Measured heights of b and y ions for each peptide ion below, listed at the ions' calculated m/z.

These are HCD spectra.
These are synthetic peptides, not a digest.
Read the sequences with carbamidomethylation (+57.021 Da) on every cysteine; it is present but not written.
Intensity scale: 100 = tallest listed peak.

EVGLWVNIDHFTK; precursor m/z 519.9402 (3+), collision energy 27
147.113	3	y1
229.118	6	b2
248.160	4	y2
266.648	1	y4^2+
324.161	1	y5^2+
380.703	2	y6^2+
395.229	3	y3
399.224	1	b4
437.725	14	y7^2+
487.259	44	y8^2+
532.288	7	y4
580.298	100	y9^2+
585.303	1	b5
636.840	5	y10^2+
647.315	15	y5
665.351	50	y11^2+
684.372	1	b6
714.885	2	y12^2+
760.399	12	y6
798.414	1	b7
874.442	42	y7
973.510	14	y8
1159.589	3	y9

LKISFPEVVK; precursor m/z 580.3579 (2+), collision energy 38
147.113	21	y1
242.186	41	b2
246.181	20	y2
345.250	22	y3
355.270	24	b3
442.302	1	b4
474.292	3	y4
523.816	9	y9^2+
571.345	100	y5
589.371	4	b5
718.413	23	y6
805.445	68	y7
815.466	4	b7
914.535	2	b8
918.529	64	y8
1046.625	3	y9

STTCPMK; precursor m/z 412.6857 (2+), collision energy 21
147.113	29	y1
189.087	46	b2
375.206	49	y3
535.237	19	y4
636.284	100	y5

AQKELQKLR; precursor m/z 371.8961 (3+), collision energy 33
175.119	100	y1
200.103	8	b2
288.203	69	y2
329.224	3	y5^2+
393.745	4	y6^2+
416.298	46	y3
457.241	17	b4
457.793	13	y7^2+
544.357	27	y4
570.325	2	b5
657.441	35	y5
786.483	38	y6

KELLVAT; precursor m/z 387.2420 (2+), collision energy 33
120.066	100	y1
191.103	28	y2
258.145	22	b2
290.171	1	y3
371.229	22	b3
484.313	34	b4
583.381	22	b5
654.419	4	b6

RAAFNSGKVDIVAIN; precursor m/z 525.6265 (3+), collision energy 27
133.061	34	y1
246.145	9	y2
299.183	4	b3
317.182	2	y3
324.167	1	b6^2+
446.251	5	b4
466.259	6	b9^2+
523.773	19	b10^2+
560.294	8	b5
580.315	68	b11^2+
629.849	62	b12^2+
647.326	5	b6
665.367	100	b13^2+
704.347	6	b7
721.909	9	b14^2+
832.442	6	b8
931.511	7	b9
1046.538	2	b10

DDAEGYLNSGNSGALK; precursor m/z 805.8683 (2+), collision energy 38
147.113	24	y1
231.061	100	b2
260.197	18	y2
302.098	36	b3
331.234	11	y3
388.255	24	y4
475.287	27	y5
488.162	7	b5
589.330	11	y6
646.352	19	y7
733.384	28	y8
847.427	38	y9
960.511	25	y10
1123.574	6	y11
1180.596	14	y12